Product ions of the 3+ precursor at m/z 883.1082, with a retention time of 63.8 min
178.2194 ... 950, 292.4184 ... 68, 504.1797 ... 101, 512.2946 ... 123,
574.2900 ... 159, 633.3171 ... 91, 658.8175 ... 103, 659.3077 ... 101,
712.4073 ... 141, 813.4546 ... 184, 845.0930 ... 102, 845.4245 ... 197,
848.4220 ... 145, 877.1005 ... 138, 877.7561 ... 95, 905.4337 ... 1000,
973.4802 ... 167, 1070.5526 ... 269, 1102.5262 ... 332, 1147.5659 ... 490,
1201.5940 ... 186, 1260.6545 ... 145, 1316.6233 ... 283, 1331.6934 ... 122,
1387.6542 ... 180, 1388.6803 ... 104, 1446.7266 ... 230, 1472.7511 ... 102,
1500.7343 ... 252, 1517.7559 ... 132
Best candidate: RQVQSLTC[+57.0215]EVDALK[+114.0429]GTNESLER
Confidence: secure, 99%
Modifications: carbamidomethylation on C8 and a diglycine remnant of ubiquitin on K14; Mass error: -0.1 ppm; Intensity explained: 68%; Bonds covered: 12 of 21; Source protein: Vimentin (VIM, P08670); Position in protein: 321-342; Residues the ladder does not order: R1-Q4, S5-L6, T16-N17, E18-R22
Labelled peaks: b4 at 512.29; y9 2+ at 574.29; y5 at 633.32; b11 2+ at 658.82; b6 at 712.41; b7 at 813.45; y7 at 848.42; prec-H2O 3+ at 877.10; y8 at 905.43; b8 at 973.48; b9 at 1102.53; y9 at 1147.57; b10 at 1201.59; y10 at 1260.65; b11 at 1316.62; y11 at 1331.69; b12 at 1387.65; y12 at 1446.73; a13 at 1472.75; b13 at 1500.73

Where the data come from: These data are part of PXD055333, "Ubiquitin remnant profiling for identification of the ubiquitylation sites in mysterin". Biological source: Homo sapiens. Experimental condition: strain: HEK293T; material: cells; genotype: mysterin RING finger and RZ finger mutant (H4014N/H4509A) overexpression; extract: K-ε-GG ubiquitin remnant peptide enrichment. Cleavage enzyme: trypsin. Spectra were recorded on Orbitrap Fusion Lumos using HCD fragmentation.